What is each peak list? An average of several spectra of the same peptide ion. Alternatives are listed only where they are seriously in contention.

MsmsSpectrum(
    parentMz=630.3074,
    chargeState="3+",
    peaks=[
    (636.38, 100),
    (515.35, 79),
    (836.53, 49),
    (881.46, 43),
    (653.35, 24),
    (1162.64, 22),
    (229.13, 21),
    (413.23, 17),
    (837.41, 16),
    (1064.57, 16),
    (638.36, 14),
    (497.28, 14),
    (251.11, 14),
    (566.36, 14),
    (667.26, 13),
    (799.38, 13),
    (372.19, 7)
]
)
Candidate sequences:
1) VFDYQLDIPDVQAQTH [uncertain]
Labelled peaks:
| m/z | ion |
|---|---|
| 229.13 | b2-H2O |
| 497.28 | a4 |
| 566.36 | y5-H2O |
| 636.38 | b5-NH3 |
| 653.35 | b5 or b11^2 |
| 881.46 | b7 |

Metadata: Sample source (organism): Escherichia coli. Fragmentation: HCD. Fragments were measured at unit resolution, so match them within 0.5 m/z.